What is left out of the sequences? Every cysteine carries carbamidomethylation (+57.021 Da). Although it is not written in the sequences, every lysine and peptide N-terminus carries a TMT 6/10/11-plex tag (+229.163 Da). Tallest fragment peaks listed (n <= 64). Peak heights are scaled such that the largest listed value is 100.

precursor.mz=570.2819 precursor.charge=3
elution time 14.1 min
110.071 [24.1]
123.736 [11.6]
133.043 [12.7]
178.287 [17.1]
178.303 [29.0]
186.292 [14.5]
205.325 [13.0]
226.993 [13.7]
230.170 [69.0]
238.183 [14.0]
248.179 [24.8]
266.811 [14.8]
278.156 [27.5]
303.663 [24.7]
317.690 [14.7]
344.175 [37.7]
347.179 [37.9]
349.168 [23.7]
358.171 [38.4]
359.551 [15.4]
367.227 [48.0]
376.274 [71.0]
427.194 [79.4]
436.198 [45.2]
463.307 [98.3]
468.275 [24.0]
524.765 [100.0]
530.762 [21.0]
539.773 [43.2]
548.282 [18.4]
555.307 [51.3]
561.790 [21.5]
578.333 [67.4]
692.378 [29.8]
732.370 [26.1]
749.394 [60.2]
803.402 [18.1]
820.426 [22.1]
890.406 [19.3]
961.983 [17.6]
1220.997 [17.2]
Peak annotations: 376.274 [y1], 463.307 [y2], 578.333 [y3], 692.378 [y4], 749.394 [y5], 820.426 [y6], 367.227 [b1], 468.275 [b2], 555.307 [b3], 278.156 [b3^2+], 358.171 [b4^2+], 732.370 [y5-NH3], 803.402 [y6-NH3], 349.168 [b4-H2O^2+], 436.198 [b6-H2O^2+], 110.071 [immonium H], 133.043 [immonium C(cam)], 230.170 [cleaved tag]
Possible identities: {"HTSCSSAGNDSK": "high, 99%"}
Explained intensity: 55%
Bonds covered: 10 of 11
Precursor neutral mass: 1707.824 Da

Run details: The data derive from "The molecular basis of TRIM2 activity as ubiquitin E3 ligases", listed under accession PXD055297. The study's record names Homo sapiens and Mus musculus. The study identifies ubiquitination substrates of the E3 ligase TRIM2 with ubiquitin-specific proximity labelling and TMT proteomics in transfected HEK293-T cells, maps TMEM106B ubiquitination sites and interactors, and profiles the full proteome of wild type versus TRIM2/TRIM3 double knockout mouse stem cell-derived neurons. Conditions of this sample: method: TMT isobaric labelling, high pH reversed-phase fractionation, nanoLC-MS/MS DDA; fraction: fraction 7. Proteins were digested with trypsin. These are HCD spectra.